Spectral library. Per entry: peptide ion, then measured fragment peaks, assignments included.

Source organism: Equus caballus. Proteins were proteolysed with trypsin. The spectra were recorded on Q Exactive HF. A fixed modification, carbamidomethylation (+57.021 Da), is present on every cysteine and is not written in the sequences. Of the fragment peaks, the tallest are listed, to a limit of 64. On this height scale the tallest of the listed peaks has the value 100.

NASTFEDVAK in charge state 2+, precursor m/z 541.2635
1. mass_to_charge: 130.086, I: 6, ion: y1-NH3+
2. mass_to_charge: 136.076, I: 100
3. mass_to_charge: 141.066, I: 43
4. mass_to_charge: 143.082, I: 9
5. mass_to_charge: 146.462, I: 6
6. mass_to_charge: 147.113, I: 11, ion: y1+
7. mass_to_charge: 151.375, I: 6
8. mass_to_charge: 157.134, I: 6
9. mass_to_charge: 158.093, I: 57, ion: a2+
10. mass_to_charge: 159.077, I: 8
11. mass_to_charge: 165.056, I: 6
12. mass_to_charge: 169.061, I: 8, ion: b2-NH3+
13. mass_to_charge: 171.077, I: 8
14. mass_to_charge: 173.129, I: 14
15. mass_to_charge: 175.119, I: 29
16. mass_to_charge: 182.082, I: 22
17. mass_to_charge: 185.128, I: 8
18. mass_to_charge: 186.088, I: 13, ion: b2+
19. mass_to_charge: 187.108, I: 8
20. mass_to_charge: 187.145, I: 46
21. mass_to_charge: 197.584, I: 20
22. mass_to_charge: 197.594, I: 29
23. mass_to_charge: 200.226, I: 6
24. mass_to_charge: 201.124, I: 24, ion: y2-NH3+
25. mass_to_charge: 204.906, I: 5
26. mass_to_charge: 209.104, I: 7
27. mass_to_charge: 215.140, I: 14
28. mass_to_charge: 218.151, I: 12, ion: y2+
29. mass_to_charge: 229.119, I: 8
30. mass_to_charge: 238.083, I: 8
31. mass_to_charge: 242.121, I: 6
32. mass_to_charge: 252.110, I: 7
33. mass_to_charge: 258.109, I: 8
34. mass_to_charge: 276.099, I: 6
35. mass_to_charge: 279.098, I: 7
36. mass_to_charge: 286.668, I: 6
37. mass_to_charge: 294.693, I: 6
38. mass_to_charge: 303.178, I: 10
39. mass_to_charge: 303.753, I: 15
40. mass_to_charge: 306.470, I: 8
41. mass_to_charge: 317.219, I: 8, ion: y3+
42. mass_to_charge: 323.147, I: 7
43. mass_to_charge: 357.177, I: 14
44. mass_to_charge: 378.701, I: 7
45. mass_to_charge: 392.145, I: 8, ion: int(FED)
46. mass_to_charge: 395.242, I: 5
47. mass_to_charge: 474.907, I: 6
48. mass_to_charge: 522.719, I: 6
49. mass_to_charge: 561.288, I: 7, ion: y5+
50. mass_to_charge: 571.283, I: 9
51. mass_to_charge: 708.359, I: 7, ion: y6+
52. mass_to_charge: 725.349, I: 7
Confidence: very high

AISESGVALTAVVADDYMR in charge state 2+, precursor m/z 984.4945
1. mass_to_charge: 136.076, I: 5, ion: immonium Y
2. mass_to_charge: 157.134, I: 31, ion: a2+
3. mass_to_charge: 169.134, I: 4
4. mass_to_charge: 175.119, I: 28, ion: y1+
5. mass_to_charge: 185.129, I: 28, ion: b2+
6. mass_to_charge: 189.086, I: 5, ion: int(SE-CO)
7. mass_to_charge: 200.218, I: 4
8. mass_to_charge: 201.122, I: 4, ion: int(IS)
9. mass_to_charge: 214.119, I: 4
10. mass_to_charge: 217.082, I: 27, ion: int(SE)
11. mass_to_charge: 224.701, I: 5
12. mass_to_charge: 228.135, I: 5, ion: int(GVA)
13. mass_to_charge: 230.114, I: 7
14. mass_to_charge: 244.129, I: 9, ion: int(SGV)
15. mass_to_charge: 254.151, I: 16, ion: b3-H2O+
16. mass_to_charge: 270.109, I: 5
17. mass_to_charge: 272.160, I: 7, ion: b3+
18. mass_to_charge: 286.103, I: 4, ion: int(SES-H2O)
19. mass_to_charge: 297.154, I: 5
20. mass_to_charge: 303.750, I: 25
21. mass_to_charge: 304.114, I: 8, ion: int(SES)
22. mass_to_charge: 315.166, I: 7, ion: int(SGVA)
23. mass_to_charge: 329.183, I: 4
24. mass_to_charge: 336.364, I: 5
25. mass_to_charge: 343.125, I: 9
26. mass_to_charge: 361.136, I: 5, ion: int(SESG)
27. mass_to_charge: 381.178, I: 10
28. mass_to_charge: 383.192, I: 5, ion: b4-H2O+
29. mass_to_charge: 414.161, I: 10
30. mass_to_charge: 425.167, I: 5
31. mass_to_charge: 426.200, I: 5
32. mass_to_charge: 428.250, I: 7
33. mass_to_charge: 442.194, I: 10
34. mass_to_charge: 469.223, I: 68, ion: y3+
35. mass_to_charge: 513.230, I: 24
36. mass_to_charge: 531.244, I: 7
37. mass_to_charge: 584.249, I: 56, ion: y4+
38. mass_to_charge: 626.313, I: 7, ion: b7-H2O+
39. mass_to_charge: 644.324, I: 5, ion: b7+
40. mass_to_charge: 666.791, I: 5
41. mass_to_charge: 697.349, I: 5, ion: b8-H2O+
42. mass_to_charge: 699.276, I: 9, ion: y5+
43. mass_to_charge: 770.312, I: 27, ion: y6+
44. mass_to_charge: 869.378, I: 38, ion: y7+
45. mass_to_charge: 968.446, I: 33, ion: y8+
46. mass_to_charge: 1039.490, I: 46, ion: y9+
47. mass_to_charge: 1140.535, I: 72, ion: y10+
48. mass_to_charge: 1235.616, I: 6, ion: y11-H2O+
49. mass_to_charge: 1253.616, I: 58, ion: y11+
50. mass_to_charge: 1324.658, I: 100, ion: y12+
51. mass_to_charge: 1359.139, I: 5
52. mass_to_charge: 1423.716, I: 8, ion: y13+
53. mass_to_charge: 1480.752, I: 16, ion: y14+
54. mass_to_charge: 1495.470, I: 5
55. mass_to_charge: 1567.773, I: 17, ion: y15+
56. mass_to_charge: 2004.101, I: 6
Confidence: very high